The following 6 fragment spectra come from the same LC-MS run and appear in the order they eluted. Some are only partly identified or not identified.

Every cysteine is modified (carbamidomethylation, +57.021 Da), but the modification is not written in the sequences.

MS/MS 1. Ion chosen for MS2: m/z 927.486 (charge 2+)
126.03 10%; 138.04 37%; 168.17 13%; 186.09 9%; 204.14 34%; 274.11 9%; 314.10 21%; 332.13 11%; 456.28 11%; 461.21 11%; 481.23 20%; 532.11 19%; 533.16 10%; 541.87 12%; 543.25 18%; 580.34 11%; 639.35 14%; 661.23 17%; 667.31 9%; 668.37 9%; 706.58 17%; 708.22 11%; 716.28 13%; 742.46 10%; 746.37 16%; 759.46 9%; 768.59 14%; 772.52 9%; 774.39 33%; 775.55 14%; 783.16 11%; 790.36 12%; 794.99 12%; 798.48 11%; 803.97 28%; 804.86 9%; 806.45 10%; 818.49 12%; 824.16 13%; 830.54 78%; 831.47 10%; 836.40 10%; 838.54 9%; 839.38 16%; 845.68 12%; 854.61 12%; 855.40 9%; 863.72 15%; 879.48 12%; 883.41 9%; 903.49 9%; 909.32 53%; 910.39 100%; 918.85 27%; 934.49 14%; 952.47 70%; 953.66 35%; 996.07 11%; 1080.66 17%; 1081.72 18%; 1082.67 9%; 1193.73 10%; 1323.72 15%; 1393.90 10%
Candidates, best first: {"GHHEAEIKPLAQSHATK": "favoured", "GHHEAELKPLAQSHATK": "outside chance"}
Leucine and isoleucine cannot be told apart here.
Matched peaks under the best match:
m/z 314.10: b3-H2O
m/z 332.13: b3
m/z 456.28: y4
m/z 461.21: b4
m/z 532.11: b5
m/z 543.25: y5
m/z 661.23: b6
m/z 742.46: y7
m/z 746.37: a7
m/z 774.39: b7
m/z 775.55: b7 isotope
m/z 830.54: y15^2
m/z 855.40: y8
m/z 934.49: y9-H2O
m/z 952.47: y9
m/z 953.66: y9 isotope
m/z 1080.66: y10
m/z 1193.73: y11

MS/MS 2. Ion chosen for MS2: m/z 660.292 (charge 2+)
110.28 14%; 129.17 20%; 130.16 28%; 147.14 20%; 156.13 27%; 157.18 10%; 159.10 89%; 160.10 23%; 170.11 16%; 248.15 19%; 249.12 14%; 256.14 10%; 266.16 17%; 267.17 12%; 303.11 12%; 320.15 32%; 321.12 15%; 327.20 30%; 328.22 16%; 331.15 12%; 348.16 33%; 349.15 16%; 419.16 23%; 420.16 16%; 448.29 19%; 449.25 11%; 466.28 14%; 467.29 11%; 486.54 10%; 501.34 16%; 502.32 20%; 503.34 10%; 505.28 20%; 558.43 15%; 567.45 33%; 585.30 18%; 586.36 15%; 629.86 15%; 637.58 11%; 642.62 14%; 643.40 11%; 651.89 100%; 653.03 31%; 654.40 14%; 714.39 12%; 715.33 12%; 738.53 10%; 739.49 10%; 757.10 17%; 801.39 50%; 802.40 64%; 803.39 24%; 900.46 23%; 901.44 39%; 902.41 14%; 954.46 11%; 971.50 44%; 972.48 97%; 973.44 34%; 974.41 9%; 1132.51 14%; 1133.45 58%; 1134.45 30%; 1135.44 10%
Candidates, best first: {"QCMM[Oxidation]FSATLSK": "probable"}
Share of listed intensity explained: 15%; Backbone bonds with an ion: 5 of 10; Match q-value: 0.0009
Matched peaks:
m/z 129.17: y1-H2O
m/z 130.16: y1-NH3
m/z 147.14: y1
m/z 420.16: b3
m/z 448.29: y4
m/z 501.34: y5-H2O
m/z 502.32: y5-NH3
m/z 714.39: b5
m/z 801.39: b6
m/z 900.46: y8

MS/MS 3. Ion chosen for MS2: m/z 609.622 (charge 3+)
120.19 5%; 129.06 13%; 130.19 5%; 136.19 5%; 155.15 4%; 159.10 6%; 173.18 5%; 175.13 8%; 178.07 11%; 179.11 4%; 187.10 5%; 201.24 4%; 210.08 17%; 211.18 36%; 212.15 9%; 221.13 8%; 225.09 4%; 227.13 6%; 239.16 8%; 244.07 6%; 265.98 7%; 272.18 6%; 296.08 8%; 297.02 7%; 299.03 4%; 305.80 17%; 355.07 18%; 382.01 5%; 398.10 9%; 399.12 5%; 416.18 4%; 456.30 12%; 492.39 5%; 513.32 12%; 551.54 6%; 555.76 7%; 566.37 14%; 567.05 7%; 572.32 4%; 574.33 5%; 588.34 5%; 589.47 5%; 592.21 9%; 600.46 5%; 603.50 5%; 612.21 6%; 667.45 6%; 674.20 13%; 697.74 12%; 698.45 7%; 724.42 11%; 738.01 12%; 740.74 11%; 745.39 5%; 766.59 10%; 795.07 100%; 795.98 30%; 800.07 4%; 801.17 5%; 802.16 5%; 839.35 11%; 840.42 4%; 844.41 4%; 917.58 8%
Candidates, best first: {"WTQMLAGAEDGGPGPSPR": "secure"}
Share of listed intensity explained: 14%; Backbone bonds with an ion: 9 of 17; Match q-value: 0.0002
Matched peaks:
m/z 175.13: y1
m/z 272.18: y2
m/z 305.80: y6^2
m/z 416.18: b3
m/z 456.30: y4
m/z 513.32: y5
m/z 667.45: y7
m/z 724.42: y8
m/z 839.35: y9
m/z 840.42: y9 isotope

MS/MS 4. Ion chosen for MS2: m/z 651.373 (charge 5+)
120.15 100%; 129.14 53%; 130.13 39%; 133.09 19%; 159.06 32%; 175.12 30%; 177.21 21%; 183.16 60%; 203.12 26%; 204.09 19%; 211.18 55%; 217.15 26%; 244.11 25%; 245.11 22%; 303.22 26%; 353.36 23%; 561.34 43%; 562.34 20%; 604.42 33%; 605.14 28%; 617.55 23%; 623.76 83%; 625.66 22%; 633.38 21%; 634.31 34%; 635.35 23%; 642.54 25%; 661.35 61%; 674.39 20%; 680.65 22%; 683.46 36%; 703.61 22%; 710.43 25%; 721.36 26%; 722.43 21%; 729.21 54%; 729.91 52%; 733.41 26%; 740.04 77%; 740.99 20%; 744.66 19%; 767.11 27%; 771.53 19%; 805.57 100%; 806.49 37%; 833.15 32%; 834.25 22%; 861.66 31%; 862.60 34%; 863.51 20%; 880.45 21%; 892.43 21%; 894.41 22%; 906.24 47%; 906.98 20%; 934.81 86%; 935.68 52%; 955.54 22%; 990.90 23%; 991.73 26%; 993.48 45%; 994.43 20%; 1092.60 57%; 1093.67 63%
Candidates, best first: {"TTIEKPVWLGFLGPIIKAETGDKVYVHLK": "secure"}
Share of listed intensity explained: 30%; Backbone bonds with an ion: 10 of 28; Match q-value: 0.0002
Matched peaks:
m/z 120.15: immonium F
m/z 129.14: y1-H2O
m/z 159.06: immonium W
m/z 175.12: a2
m/z 203.12: b2
m/z 604.42: y16^3
m/z 661.35: y18^3
m/z 680.65: y12^2
m/z 710.43: y19^3
m/z 729.21: y20^3
m/z 744.66: y13^2
m/z 767.11: y21^3
m/z 894.41: y24^3
m/z 906.24: y16^2
m/z 934.81: y17^2
m/z 955.54: b8
m/z 990.90: y18^2

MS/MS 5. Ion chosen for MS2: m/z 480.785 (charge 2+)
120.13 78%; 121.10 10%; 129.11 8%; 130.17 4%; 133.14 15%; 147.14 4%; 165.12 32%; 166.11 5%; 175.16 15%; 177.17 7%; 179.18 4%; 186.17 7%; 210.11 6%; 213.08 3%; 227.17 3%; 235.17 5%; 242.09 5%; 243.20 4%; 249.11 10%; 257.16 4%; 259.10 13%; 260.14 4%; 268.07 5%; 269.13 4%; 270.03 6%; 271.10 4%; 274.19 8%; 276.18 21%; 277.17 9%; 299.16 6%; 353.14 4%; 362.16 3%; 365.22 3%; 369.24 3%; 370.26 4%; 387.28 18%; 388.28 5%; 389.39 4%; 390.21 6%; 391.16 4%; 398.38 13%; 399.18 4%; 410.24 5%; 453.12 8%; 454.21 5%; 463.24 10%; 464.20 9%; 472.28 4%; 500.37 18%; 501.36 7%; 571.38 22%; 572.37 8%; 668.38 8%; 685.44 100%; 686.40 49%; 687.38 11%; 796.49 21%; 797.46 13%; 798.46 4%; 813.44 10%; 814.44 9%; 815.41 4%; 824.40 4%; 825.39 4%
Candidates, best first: no confident match

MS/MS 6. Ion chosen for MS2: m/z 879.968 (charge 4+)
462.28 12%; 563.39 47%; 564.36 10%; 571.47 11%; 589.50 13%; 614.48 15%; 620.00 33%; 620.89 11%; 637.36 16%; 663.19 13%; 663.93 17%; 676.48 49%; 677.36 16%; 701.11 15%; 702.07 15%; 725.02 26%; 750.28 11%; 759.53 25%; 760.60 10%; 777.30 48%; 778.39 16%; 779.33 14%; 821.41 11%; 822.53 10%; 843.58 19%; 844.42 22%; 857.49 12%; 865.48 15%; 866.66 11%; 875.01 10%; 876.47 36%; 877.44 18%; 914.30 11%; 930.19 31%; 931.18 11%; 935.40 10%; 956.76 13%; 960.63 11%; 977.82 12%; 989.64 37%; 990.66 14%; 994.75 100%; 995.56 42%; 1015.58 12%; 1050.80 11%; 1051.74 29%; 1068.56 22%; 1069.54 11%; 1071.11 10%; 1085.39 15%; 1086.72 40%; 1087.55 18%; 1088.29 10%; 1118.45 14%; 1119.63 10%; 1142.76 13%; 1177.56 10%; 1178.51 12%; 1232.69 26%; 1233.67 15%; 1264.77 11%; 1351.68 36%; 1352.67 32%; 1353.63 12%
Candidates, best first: {"IGSVLTYIFMIDVSLPNTTPTISPHVPEFTAR": "probable"}
Share of listed intensity explained: 27%; Backbone bonds with an ion: 7 of 31; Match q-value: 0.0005
Matched peaks:
m/z 563.39: b10^2
m/z 571.47: b6
m/z 620.00: b11^2
m/z 777.30: y14^2
m/z 989.64: y18^2
m/z 994.75: b9
m/z 995.56: b9 isotope
m/z 1232.69: b23^2

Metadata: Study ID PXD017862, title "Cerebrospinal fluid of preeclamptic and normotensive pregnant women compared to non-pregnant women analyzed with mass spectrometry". The sample was prepared from Homo sapiens. Conditions of this sample: material: cerebrospinal fluid. Proteins were digested with trypsin. Instrument of acquisition: Orbitrap Fusion Lumos. Fragment tolerance: 0.5 m/z.